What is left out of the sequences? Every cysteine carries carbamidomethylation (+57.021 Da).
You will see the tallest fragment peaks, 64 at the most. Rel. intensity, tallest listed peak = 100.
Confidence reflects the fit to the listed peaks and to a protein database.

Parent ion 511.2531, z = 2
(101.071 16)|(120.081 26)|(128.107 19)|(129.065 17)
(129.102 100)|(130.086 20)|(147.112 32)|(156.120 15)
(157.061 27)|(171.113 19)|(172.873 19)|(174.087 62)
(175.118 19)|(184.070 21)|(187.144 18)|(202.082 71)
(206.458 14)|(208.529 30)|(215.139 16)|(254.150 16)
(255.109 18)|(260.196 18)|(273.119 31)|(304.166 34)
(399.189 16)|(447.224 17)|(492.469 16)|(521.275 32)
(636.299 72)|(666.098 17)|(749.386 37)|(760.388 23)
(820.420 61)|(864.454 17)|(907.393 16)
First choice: NSALDTCIK, 0.99
Modifications: only the fixed ones
Chemical formula: C41H72N12O16S
Theoretical neutral mass: 1020.4910 Da
Precursor mass error: +0.6 ppm
Explained intensity: 58%
Protein: Plasmalemma vesicle-associated protein (PLVAP, Q9BX97)
Protein's organism: Homo sapiens
Fragment matches:
y1	147.112
y2	260.196
y4	521.275
y5	636.299
y6	749.386
y7	820.420
b2	202.082
b3	273.119
y1-H2O	129.102
y1-NH3	130.086
b2-H2O	184.070
b3-H2O	255.109
a2	174.087

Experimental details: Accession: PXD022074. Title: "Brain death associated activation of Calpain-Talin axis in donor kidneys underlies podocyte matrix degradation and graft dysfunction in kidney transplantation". The origin of the sample is Homo sapiens. The peptides come from proteins digested with trypsin. Instrument of acquisition: Q Exactive HF.